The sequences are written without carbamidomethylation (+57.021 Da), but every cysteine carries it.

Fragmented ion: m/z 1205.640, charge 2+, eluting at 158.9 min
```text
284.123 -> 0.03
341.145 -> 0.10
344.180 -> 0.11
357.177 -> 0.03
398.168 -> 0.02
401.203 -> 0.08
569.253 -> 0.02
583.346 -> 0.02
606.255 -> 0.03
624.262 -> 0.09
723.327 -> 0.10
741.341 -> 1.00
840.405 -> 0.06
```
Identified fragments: {"741.34": "b7", "723.33": "b7-H2O", "341.15": "internal QPD"}
Ranked matches:
* M[+15.9949]QHSLAGQTYAVPLIQPDLRR | 60%

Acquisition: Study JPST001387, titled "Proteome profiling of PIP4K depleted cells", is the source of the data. Origin (species): Homo sapiens. Conditions of this sample: strain: U2OS; material: cells. Digestion was done with trypsin. Spectrometer: Q Exactive.